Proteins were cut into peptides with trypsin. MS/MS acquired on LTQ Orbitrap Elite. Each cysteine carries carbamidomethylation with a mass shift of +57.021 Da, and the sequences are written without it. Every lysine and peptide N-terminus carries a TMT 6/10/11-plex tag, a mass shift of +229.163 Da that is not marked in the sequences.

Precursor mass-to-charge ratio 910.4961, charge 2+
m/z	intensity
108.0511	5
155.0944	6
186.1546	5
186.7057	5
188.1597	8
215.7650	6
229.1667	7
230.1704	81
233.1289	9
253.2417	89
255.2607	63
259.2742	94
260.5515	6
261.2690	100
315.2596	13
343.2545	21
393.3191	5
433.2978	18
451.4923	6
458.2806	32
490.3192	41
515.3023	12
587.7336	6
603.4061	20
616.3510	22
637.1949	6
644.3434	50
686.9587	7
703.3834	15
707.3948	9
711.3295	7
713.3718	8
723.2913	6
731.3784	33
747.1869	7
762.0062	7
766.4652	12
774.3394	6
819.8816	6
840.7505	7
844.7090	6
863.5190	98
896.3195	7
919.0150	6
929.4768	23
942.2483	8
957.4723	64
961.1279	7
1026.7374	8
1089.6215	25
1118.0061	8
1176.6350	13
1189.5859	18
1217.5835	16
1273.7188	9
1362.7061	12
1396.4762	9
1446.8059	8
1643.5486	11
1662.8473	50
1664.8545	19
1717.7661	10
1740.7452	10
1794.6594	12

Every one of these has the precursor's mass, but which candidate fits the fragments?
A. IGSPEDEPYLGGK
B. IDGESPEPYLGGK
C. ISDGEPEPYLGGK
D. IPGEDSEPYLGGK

B, sequence IDGESPEPYLGGK.

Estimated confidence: 0.99
Fragment annotation:
230.1704: intact tag
315.2596: a1
343.2545: b1
433.2978: y2
458.2806: b2
490.3192: y3
515.3023: b3
603.4061: y4
616.3510: a4
644.3434: b4
703.3834: a5
713.3718: b5-H2O
731.3784: b5
766.4652: y5
863.5190: y6
929.4768: a7
957.4723: b7
1089.6215: y8
1176.6350: y9
1189.5859: a9
1217.5835: b9
1362.7061: y11